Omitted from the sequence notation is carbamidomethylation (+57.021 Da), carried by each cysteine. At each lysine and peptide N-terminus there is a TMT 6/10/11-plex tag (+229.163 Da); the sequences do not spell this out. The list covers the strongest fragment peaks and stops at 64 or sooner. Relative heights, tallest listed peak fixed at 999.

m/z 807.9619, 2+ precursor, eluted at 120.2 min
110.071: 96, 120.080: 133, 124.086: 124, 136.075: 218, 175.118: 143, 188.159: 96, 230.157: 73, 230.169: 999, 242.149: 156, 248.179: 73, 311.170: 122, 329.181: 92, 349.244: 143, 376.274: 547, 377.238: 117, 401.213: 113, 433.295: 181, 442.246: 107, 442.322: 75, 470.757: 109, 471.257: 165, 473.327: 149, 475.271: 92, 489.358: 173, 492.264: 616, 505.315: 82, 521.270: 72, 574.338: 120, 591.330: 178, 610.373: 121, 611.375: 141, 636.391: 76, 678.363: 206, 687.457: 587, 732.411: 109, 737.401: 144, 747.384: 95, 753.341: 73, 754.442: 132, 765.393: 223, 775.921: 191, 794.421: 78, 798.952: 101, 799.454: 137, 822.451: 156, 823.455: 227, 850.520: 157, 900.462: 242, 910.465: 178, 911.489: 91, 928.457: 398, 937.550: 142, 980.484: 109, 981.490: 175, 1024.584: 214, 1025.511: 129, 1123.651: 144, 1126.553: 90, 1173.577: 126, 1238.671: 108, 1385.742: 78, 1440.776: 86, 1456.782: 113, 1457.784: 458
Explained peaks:
230.169  whole tag
492.264  b2+
687.457  y4+
376.274  y1+
928.457  b6+
900.462  a6+
765.393  b5+
136.075  Y immonium
1024.584  y7+
678.363  b4+
591.330  b3+
489.358  y2+
850.520  y5+
737.401  a5+
1123.651  y8+
349.244  a1+
937.550  y6+
799.454  parent-H2O++ M+1
120.080  F immonium
1025.511  b7+
377.238  b1+
1238.671  y9+
798.952  parent-H2O++
747.384  b5-H2O+
1126.553  b8+
Ranked matches:
  FDVSSYPTLK 99%
Molecular formula: C70[13C]8H121N13[15N]2O21; Calculated monoisotopic mass: 1613.9071 Da; Mass error: +1.4 ppm; Bonds covered: 9 of 9; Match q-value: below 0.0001; Protein: Protein disulfide-isomerase (PDIA4, A0ABI8A4T8); Order taken from the database: none

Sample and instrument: The sample was taken from Felis catus. Experimental condition: material: kidney cortex. Proteins were digested with trypsin. Acquisition instrument: Orbitrap Fusion Lumos.